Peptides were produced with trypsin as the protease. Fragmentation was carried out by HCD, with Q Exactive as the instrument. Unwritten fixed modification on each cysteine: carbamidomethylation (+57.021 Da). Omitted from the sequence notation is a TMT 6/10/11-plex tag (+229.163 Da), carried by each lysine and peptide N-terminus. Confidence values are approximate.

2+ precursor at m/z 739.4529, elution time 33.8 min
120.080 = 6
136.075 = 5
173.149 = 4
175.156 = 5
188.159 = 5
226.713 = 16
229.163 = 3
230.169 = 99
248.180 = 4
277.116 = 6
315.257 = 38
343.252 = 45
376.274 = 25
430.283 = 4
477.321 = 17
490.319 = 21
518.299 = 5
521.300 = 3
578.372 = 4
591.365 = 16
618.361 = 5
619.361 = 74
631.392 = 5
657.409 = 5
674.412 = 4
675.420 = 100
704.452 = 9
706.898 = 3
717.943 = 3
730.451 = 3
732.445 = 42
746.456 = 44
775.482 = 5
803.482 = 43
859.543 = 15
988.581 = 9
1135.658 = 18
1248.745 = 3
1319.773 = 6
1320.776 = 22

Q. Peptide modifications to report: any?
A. None.

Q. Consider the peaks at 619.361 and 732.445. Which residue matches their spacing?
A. Gap 113.084: leucine or isoleucine (L/I), residue mass 113.084.

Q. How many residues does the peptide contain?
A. It has 9 residues.

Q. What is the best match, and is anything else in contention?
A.
1. IFEIAPTTK (prob. 0.99)

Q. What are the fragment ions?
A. 120.08 Imm-F; 230.17 whole tag; 277.12 FE internal; 315.26 a1; 343.25 b1; 376.27 y1; 477.32 y2; 490.32 b2; 578.37 y3; 591.37 a3; 619.36 b3; 657.41 y4-H2O; 675.42 y4; 704.45 a4; 730.45 precursor-H2O²⁺; 732.45 b4; 746.46 y5; 775.48 a5; 803.48 b5; 859.54 y6; 988.58 y7; 1135.66 y8

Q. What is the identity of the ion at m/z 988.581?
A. What appears at m/z 988.581 is y7, namely the last 7 residues (EIAPTTK), charge 1+.

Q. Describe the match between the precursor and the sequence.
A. The computed m/z is 739.4552; the error is therefore -3.1 ppm.

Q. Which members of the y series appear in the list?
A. y1, y2, y3, y4, y5, y6, y7 and y8.

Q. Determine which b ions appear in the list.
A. b1, b2, b3, b4 and b5.